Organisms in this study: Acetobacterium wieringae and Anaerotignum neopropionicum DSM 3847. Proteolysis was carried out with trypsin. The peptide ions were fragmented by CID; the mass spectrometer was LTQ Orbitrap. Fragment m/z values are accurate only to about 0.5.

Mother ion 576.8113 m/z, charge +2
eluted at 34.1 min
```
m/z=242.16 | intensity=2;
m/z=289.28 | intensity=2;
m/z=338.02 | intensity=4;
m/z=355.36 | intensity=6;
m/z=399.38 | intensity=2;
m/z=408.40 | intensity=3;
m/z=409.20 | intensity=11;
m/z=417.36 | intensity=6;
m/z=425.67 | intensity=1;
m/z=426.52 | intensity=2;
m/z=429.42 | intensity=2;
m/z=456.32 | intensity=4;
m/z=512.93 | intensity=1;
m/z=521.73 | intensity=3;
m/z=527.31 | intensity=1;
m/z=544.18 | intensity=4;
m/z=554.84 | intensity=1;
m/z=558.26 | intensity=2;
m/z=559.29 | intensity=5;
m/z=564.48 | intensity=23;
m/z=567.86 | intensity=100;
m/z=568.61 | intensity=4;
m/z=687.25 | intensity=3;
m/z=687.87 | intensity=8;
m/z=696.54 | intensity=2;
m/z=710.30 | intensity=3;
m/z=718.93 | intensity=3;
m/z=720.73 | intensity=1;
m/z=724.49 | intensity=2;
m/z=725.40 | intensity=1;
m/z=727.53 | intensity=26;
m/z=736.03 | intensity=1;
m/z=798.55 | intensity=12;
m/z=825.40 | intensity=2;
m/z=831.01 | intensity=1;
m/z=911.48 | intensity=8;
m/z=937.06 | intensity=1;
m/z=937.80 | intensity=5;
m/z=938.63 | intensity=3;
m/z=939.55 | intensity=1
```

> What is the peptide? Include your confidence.
QLLAYFQNR
Match probability: 0.99
Alternatives: nothing close

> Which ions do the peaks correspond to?
289.28 (y2), 417.36 (y3), 564.48 (y4), 727.53 (y5), 798.55 (y6), 911.48 (y7), 456.32 (y7++), 355.36 (b3), 399.38 (y3-H2O), 408.40 (b4-H2O), 567.86 (p-H2O++)